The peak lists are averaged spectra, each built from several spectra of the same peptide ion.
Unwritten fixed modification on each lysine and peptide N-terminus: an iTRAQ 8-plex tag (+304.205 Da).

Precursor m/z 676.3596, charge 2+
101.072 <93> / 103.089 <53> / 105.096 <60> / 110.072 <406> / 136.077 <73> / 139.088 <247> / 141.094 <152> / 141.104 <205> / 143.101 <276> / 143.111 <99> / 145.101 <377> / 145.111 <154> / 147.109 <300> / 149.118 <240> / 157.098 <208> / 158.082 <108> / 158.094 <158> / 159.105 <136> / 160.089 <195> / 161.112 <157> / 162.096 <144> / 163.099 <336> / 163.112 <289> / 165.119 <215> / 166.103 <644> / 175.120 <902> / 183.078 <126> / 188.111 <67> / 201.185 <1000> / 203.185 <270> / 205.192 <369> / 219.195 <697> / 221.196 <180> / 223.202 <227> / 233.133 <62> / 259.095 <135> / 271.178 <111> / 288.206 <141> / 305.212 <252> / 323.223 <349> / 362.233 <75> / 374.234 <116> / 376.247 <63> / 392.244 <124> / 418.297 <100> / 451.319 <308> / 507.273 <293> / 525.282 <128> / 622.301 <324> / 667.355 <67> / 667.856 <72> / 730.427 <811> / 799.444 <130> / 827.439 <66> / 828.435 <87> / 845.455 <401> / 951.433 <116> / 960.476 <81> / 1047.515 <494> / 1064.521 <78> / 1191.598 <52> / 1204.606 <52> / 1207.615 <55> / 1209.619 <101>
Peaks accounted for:
175.120 → y1 +R
288.206 → y2 +L
730.427 → y7
845.455 → y8 +N(deam)
960.476 → y9 +D
392.244 → b1 +S
507.273 → b2 +D
622.301 → b3 +N(deam)
951.433 → b7
1064.521 → b8 +L
158.094 → y1-NH3
271.178 → y2-NH3
827.439 → y8-H2O
828.435 → y8-NH3
1047.515 → b8-NH3
667.355 → precursor-H2O(2+)
667.856 → precursor-NH3(2+)
305.212 → tag ion
Match: SDN(deam)GASNLLR
Confidence in the match: firm, 99%
Modified residues: deamidation on N3 | Chemical formula: C48[13C]7H94N17[15N]O21 | Bond coverage: 6 of 9 | Order not fixed by the main ion series: G4-N7

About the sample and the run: The sample was sourced from Escherichia coli. The method of fragmentation was HCD.